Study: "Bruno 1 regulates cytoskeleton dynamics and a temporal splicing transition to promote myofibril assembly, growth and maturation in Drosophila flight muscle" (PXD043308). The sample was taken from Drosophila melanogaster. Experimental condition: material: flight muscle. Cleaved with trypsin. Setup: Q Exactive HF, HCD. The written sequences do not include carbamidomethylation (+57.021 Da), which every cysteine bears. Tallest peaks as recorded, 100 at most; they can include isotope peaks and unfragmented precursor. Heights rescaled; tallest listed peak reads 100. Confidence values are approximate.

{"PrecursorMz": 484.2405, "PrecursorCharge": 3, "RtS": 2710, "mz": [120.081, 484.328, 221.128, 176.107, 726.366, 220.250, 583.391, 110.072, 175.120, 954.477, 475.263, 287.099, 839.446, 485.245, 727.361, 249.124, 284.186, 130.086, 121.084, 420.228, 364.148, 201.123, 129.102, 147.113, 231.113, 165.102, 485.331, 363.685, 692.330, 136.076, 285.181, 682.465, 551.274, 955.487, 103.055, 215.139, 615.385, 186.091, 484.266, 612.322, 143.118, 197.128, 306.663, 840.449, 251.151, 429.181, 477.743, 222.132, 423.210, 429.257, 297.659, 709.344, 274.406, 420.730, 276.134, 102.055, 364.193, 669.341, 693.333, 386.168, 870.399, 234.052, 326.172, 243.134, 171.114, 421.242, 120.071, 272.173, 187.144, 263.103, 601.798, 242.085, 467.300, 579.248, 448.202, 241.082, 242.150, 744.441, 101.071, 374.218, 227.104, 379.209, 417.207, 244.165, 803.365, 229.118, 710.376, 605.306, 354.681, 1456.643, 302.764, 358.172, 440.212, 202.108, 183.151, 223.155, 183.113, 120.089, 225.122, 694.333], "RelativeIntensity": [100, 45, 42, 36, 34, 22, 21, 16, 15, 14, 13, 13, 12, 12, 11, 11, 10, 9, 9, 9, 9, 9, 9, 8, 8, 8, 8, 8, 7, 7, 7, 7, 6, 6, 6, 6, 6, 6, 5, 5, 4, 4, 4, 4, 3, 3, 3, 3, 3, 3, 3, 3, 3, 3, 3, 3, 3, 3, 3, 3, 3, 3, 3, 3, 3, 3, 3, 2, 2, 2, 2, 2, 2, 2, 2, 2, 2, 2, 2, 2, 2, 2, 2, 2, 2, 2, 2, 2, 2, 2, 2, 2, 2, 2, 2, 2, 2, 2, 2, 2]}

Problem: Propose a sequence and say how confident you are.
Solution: FTTFDLGGHTQAR (confidence 99%)

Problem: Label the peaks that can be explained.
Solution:
  120.081 Imm-F
  221.128 a2
  726.366 y7
  110.072 Imm-H
  175.120 y1
  954.477 y9
  475.263 y4
  839.446 y8
  249.124 b2
  121.084 Imm-F isotope
  420.228 y8++
  364.148 internal-TFD
  201.123 internal-DL-CO
  231.113 b2-H2O
  363.685 y7++
  551.274 y10++
  955.487 y9 isotope
  612.322 y5
  143.118 internal-LG-CO
  306.663 y5++
  840.449 y8 isotope
  477.743 y9++
  222.132 a2 isotope
  297.659 y5-H2O++
  709.344 y7-NH3
  420.730 y8++ isotope
  669.341 y6
  326.172 y6-H2O++
  171.114 internal-LG
  263.103 internal-FD
  601.798 y11++
  101.071 Imm-Q
  374.218 y3
  229.118 internal-DL
  354.681 y7-H2O++

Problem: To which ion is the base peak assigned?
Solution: For m/z 120.081, the assignment is Imm-F: the immonium ion of phenylalanine.

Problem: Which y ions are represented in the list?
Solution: y1, y3, y4, y5, y6, y7, y8, y9, y10 and y11.